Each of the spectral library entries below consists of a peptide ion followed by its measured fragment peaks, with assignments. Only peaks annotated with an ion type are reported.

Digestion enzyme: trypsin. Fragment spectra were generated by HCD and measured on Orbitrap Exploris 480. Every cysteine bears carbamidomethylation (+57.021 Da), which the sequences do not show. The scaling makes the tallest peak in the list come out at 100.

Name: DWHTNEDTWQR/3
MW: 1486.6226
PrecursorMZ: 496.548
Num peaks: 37
159.09 62 imm W
175.12 39 y1
216.10 4 internal-TN
221.11 5 internal-HT-H2O
236.62 16 y3-NH3++
239.12 13 internal-HT
245.13 8 y3++
260.14 9 internal-TW-CO
274.12 18 a2
285.17 5 y2-H2O
286.15 31 y2-NH3
288.14 5 internal-TW
303.18 78 y2
324.15 9 internal-WH
353.16 5 internal-HTN
392.16 5 b6++
421.16 9 b3-H2O
439.17 30 b3
472.23 10 y3-NH3
482.20 8 internal-HTNE
489.26 100 y3
522.21 10 b4-H2O
540.22 16 b4
572.30 4 y4-H2O
584.77 5 y9-H2O++
590.31 69 y4
636.25 14 b5-H2O
654.27 15 b5
687.32 13 y5-H2O
705.34 28 y5
765.30 5 b6-H2O
783.31 14 b6
816.37 8 y6-H2O
880.33 3 b7-H2O
898.34 12 b7
981.38 3 b8-H2O
1031.46 4 y8-H2O
Confidence: confident

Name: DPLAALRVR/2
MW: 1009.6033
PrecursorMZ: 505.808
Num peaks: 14
158.09 5 y1-NH3
175.12 9 y1
185.09 4 a2
213.09 5 b2
326.17 4 b3
343.23 3 y6++
439.78 4 y8-NH3++
448.30 100 y8++
597.39 5 y5-NH3
614.41 4 y5
668.43 10 y6-NH3
685.45 7 y6
781.51 4 y7-NH3
798.53 3 y7
Confidence: confident